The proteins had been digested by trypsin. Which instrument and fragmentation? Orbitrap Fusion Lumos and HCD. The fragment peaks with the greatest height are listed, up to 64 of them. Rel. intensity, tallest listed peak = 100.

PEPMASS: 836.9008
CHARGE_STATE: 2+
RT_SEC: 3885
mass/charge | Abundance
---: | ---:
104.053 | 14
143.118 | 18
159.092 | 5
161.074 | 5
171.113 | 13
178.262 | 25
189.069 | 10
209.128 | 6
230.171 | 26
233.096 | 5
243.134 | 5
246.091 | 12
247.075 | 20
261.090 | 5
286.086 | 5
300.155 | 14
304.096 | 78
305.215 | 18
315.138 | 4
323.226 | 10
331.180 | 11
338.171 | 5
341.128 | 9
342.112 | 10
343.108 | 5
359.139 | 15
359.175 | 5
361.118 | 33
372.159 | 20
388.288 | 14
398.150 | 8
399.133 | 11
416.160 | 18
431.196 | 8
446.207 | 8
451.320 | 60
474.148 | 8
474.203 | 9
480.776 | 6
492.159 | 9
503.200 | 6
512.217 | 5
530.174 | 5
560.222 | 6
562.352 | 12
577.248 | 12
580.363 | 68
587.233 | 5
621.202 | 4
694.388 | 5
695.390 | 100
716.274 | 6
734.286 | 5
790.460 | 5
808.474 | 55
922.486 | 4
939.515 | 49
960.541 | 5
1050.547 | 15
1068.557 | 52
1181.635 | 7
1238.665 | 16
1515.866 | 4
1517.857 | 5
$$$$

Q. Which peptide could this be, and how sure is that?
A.
- MDGMGIEMIDEK[TMTpro] 99%

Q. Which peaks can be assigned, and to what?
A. [(104.05, "Imm-M"), (143.12, "int GI-CO"), (161.07, "int GM-CO"), (171.11, "int GI"), (189.07, "int GM"), (233.10, "int EM-CO"), (243.13, "int IE"), (246.09, "int GMG"), (247.08, "b2"), (261.09, "int EM"), (286.09, "b3-H2O"), (300.16, "int GIE"), (304.10, "b3"), (305.22, "cleaved tag"), (359.18, "int GMGI"), (361.12, "int DGMG"), (431.20, "int MGIE"), (451.32, "y1"), (474.15, "b5-H2O"), (492.16, "b5"), (562.35, "y2-H2O"), (580.36, "y2"), (587.23, "b6-H2O"), (695.39, "y3"), (716.27, "b7-H2O"), (734.29, "b7"), (790.46, "y4-H2O"), (808.47, "y4"), (922.49, "y5-NH3"), (939.52, "y5"), (1050.55, "y6-H2O"), (1068.56, "y6"), (1181.64, "y7"), (1238.67, "y8")]